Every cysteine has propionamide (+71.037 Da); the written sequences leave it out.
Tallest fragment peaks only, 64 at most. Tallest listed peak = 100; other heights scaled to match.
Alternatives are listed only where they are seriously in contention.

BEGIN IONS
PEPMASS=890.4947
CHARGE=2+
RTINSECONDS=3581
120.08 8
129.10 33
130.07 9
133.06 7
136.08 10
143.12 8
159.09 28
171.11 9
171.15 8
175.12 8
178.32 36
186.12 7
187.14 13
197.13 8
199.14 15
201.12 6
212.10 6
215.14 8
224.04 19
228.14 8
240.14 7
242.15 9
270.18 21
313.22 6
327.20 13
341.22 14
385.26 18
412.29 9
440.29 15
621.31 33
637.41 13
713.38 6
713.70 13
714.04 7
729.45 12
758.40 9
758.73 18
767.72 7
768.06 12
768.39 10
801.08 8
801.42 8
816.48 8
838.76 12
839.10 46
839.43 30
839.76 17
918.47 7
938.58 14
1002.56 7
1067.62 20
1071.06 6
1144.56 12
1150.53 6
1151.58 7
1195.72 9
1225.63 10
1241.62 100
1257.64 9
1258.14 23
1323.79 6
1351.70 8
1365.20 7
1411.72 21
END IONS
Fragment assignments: 175.12 (y1), 385.26 (y3), 918.47 (y8), 1144.56 (y10), 1241.62 (y11), 621.31 (y11 2+), 1411.72 (y13), 199.14 (b2), 270.18 (b3), 171.15 (a2), 228.14 (internal-AVG), 327.20 (internal-VAVG), 341.22 (internal-AVGL)
Peptide call: VVAVGLPPESMSLDIPR, probability 99%
Modifications: none
Bonds covered: 8 of 16
Observed mass: 1778.975 Da

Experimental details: The protease used was trypsin. Instrument used: Orbitrap Fusion Lumos.